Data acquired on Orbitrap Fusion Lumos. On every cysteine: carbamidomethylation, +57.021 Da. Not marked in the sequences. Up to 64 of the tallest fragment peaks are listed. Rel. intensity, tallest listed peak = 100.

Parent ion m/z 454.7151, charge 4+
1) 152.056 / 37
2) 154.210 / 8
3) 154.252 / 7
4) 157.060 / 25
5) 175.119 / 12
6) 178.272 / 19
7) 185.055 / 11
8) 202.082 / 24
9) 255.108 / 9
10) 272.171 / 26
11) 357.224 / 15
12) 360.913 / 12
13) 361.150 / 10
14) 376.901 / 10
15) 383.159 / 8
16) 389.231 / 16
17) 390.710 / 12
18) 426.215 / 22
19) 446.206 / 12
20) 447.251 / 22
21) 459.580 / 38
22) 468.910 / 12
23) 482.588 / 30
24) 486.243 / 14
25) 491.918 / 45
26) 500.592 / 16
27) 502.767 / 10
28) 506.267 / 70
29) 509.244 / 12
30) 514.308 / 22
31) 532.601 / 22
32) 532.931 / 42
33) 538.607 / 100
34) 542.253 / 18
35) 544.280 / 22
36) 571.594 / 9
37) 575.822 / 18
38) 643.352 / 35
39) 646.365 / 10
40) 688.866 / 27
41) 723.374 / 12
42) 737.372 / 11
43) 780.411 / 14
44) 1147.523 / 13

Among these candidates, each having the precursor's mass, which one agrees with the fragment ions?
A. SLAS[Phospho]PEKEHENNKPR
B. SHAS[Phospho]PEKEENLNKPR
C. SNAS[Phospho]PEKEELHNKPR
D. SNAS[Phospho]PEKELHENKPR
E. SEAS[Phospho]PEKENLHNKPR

D: SNAS[Phospho]PEKELHENKPR.

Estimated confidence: confident
Assigned peaks:
459.580 y11+++
643.352 y5+
688.866 y11++
272.171 y2+
202.082 b2+
514.308 y4+
447.251 y7++
575.822 y9++
780.411 y6+
175.119 y1+
723.374 y12-H3PO4++
509.244 int HENK
390.710 y6++
185.055 b2-NH3+
502.767 y8-H2O++
255.108 b3-H2O+